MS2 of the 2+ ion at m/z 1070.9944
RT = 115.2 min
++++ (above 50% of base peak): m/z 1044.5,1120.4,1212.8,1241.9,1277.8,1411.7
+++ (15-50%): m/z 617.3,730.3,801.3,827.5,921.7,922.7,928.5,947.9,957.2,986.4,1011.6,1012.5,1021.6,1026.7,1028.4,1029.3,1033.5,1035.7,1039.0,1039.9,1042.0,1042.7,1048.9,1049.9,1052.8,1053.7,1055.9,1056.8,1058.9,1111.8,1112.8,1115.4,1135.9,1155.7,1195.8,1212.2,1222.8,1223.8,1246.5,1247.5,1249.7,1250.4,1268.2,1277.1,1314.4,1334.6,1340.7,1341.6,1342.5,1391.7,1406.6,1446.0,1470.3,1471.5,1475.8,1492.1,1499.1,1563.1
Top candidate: [Carbamidomethyl]-DITDDIAQGLNTSYETAEK
Match probability: 0.35
Marked peaks: 1411.7 = y13, 1212.8 = y11, 1042.7 = y9, 1340.7 = y12, 617.3 = b5, 730.3 = b6, 801.3 = b7, 1155.7 = y10, 928.5 = y8, 986.4 = b9, 1341.6 = y12 isotope, 827.5 = y7

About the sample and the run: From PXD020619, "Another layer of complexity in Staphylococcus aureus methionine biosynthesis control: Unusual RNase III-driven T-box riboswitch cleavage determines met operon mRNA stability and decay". The sample was prepared from Staphylococcus aureus subsp. aureus str. Newman. Sample details: strain: Newman; material: cells; medium: chemically defined medium without methionine; treatment: methionine addition after methionine deprivation; dose: 10 mM methionine; time: 60 min after methionine addition; method: Orbitrap Elite, label-free. Peptides were produced with trypsin as the protease. Precursors were fragmented using CID. Expect fragment mass errors of up to 0.5 m/z.